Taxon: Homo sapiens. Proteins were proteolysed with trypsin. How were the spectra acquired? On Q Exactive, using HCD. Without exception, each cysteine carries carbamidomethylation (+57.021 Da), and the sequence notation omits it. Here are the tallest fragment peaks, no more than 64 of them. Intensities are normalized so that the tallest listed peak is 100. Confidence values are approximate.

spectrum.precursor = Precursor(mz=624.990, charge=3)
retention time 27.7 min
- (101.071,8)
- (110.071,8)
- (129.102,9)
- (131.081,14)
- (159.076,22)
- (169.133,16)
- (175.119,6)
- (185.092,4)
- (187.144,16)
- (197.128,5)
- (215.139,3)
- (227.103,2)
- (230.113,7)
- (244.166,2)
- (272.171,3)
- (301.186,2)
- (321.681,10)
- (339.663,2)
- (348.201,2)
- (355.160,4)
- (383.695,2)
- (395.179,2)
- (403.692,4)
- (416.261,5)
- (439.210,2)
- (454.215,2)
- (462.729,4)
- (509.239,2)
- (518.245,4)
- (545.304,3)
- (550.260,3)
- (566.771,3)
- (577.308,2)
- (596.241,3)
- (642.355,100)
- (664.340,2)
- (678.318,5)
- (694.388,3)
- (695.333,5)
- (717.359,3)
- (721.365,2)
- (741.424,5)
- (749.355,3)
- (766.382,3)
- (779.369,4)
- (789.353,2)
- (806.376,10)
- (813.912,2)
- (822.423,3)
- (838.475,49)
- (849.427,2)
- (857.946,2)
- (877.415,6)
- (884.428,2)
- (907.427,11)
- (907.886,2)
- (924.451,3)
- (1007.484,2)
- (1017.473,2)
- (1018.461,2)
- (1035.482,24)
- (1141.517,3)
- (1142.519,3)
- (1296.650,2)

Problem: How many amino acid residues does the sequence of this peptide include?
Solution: Peptide length = 17 residues.

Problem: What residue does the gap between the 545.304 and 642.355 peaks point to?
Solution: The gap equals 97.051 and corresponds to proline (P), which has a residue mass of 97.053.

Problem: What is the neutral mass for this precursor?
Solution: The value is 1871.948 Da, the product of (m/z − 1.00728) and 3.

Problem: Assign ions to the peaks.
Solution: 101.071 [imm Q]; 110.071 [imm H]; 131.081 [a2]; 159.076 [b2]; 169.133 [int PV-CO]; 175.119 [y1]; 197.128 [int PV]; 227.103 [int PE]; 230.113 [b3]; 321.681 [y5^2]; 348.201 [int PLH]; 355.160 [int PEQ]; 416.261 [y3]; 454.215 [b9^2]; 509.239 [b10-H2O^2]; 518.245 [b10^2]; 545.304 [y4]; 550.260 [int PLHSD]; 566.771 [b11^2]; 577.308 [b6]; 642.355 [y5]; 664.340 [b7]; 678.318 [int PLHSDQ]; 717.359 [y12^2]; 741.424 [y6]; 779.369 [b8]; 813.912 [y14-NH3^2]; 822.423 [y14^2]; 838.475 [y7]; 849.427 [y15-NH3^2]; 857.946 [y15^2]; 907.427 [b9]; 1007.484 [a10]; 1017.473 [b10-H2O]; 1018.461 [b10-NH3]; 1035.482 [b10]; 1296.650 [y11]

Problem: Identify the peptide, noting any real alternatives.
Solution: SAAPLHSDQQPVPEQLR
Confidence: high, 99%

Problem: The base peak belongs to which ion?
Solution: Assignment for m/z 642.355: y5, i.e. the last 5 residues (PEQLR), charge 1+.

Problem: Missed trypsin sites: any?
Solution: No, none.

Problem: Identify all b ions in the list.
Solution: b2, b3, b6, b7, b8, b9, b10 and b11.